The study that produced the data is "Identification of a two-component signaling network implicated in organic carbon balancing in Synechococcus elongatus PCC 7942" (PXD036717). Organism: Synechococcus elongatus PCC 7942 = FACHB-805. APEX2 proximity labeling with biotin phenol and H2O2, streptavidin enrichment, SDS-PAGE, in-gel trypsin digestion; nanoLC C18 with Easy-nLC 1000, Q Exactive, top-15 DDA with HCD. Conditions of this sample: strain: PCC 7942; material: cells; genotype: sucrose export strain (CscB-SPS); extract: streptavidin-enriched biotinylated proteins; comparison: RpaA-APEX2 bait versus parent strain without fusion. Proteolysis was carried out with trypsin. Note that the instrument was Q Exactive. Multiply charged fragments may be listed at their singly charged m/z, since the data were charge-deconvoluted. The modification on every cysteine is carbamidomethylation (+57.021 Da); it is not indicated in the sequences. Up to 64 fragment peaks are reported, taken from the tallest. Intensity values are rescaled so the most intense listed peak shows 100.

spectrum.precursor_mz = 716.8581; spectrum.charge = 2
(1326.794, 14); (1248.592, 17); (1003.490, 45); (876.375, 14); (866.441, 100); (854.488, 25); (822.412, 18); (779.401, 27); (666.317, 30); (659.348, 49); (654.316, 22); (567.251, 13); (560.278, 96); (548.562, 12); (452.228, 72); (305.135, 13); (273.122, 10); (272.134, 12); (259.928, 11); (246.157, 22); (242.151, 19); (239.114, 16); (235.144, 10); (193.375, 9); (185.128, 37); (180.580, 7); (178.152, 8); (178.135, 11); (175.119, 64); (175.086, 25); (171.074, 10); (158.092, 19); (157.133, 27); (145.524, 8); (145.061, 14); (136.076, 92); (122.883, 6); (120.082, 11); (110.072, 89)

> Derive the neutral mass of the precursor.
1431.702 Da, obtained as 2 × (m/z − 1.00728).

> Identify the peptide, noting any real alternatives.
LAGSTHSLVDYNR
Chance of being right: 0.90

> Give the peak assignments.
175.119: y1; 452.228: y3; 567.251: y4; 666.317: y5; 779.401: y6; 866.441: y7; 1003.490: y8; 1248.592: y11; 185.128: b2; 242.151: b3; 654.316: b7; 158.092: y1-NH3; 272.134: y2-NH3; 157.133: a2; 145.061: GS internal; 239.114: TH internal; 110.072: imm H; 136.076: imm Y

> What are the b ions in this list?
b2, b3 and b7.

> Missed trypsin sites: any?
No missed cleavages.

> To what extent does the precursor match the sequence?
Taking 716.8626 as the calculated m/z, the error equals -6.3 ppm.

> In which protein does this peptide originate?
Aspartyl/glutamyl-tRNA(Asn/Gln) amidotransferase subunit B (gatB, Q31S19), residues 151 to 163 (shared; other genes: 1).